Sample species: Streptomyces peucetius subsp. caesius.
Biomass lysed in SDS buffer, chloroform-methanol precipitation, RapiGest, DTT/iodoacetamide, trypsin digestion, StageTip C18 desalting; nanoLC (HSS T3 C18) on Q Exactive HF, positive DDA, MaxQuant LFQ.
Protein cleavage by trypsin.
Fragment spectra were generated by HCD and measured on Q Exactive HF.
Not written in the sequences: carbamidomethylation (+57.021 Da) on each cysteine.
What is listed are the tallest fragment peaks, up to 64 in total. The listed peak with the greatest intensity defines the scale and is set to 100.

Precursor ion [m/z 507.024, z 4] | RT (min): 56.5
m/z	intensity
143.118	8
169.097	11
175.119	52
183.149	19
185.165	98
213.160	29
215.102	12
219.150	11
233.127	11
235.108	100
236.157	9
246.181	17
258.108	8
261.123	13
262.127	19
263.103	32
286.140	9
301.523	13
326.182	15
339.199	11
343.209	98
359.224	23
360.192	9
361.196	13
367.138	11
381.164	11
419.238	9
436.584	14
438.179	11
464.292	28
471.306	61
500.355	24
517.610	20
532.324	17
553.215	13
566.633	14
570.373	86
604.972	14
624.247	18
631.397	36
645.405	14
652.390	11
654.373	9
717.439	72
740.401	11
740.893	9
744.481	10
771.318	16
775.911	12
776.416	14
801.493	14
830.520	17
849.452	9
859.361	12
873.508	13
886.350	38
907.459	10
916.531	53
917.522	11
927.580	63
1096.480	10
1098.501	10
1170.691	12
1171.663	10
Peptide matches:
1) IVDFAGDHGWPLFVKPAR: 99%
PTMs: none
Elemental formula: C97H141N25O23
Theoretical neutral mass: 2024.0632 Da
Matched intensity: 65%
Cleavages seen: 13 of 17
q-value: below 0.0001
Neutral mass: 2024.067 Da
Fragment matches:
143.118	8	?
169.097	11	int(PA)
175.119	52	y1
183.149	19	?
185.165	98	a2
213.160	29	b2
215.102	12	int(VD)
219.150	11	?
233.127	11	?
235.108	100	int(DF-CO)
236.157	9	y4²⁺
246.181	17	?
258.108	8	?
261.123	13	?
262.127	19	?
263.103	32	int(DF)
286.140	9	?
301.523	13	?
326.182	15	y3-NH3
339.199	11	?
343.209	98	y3
359.224	23	y6²⁺
360.192	9	?
361.196	13	?
367.138	11	int(GDHG)
381.164	11	int(HGW)
419.238	9	?
436.584	14	y11³⁺
438.179	11	?
464.292	28	y8²⁺
471.306	61	y4
500.355	24	?
517.610	20	y14³⁺
532.324	17	?
553.215	13	?
566.633	14	y15³⁺
570.373	86	y5
604.972	14	y16³⁺
624.247	18	?
631.397	36	?
645.405	14	?
652.390	11	?
654.373	9	y11²⁺
717.439	72	y6
740.401	11	y13²⁺
740.893	9	?
744.481	10	?
771.318	16	?
775.911	12	y14²⁺
776.416	14	y14²⁺ iso1
801.493	14	?
830.520	17	y7
849.452	9	y15²⁺
859.361	12	?
873.508	13	?
886.350	38	?
907.459	10	?
916.531	53	?
917.522	11	?
927.580	63	y8
1096.480	10	?
1098.501	10	b10
1170.691	12	y10
1171.663	10	?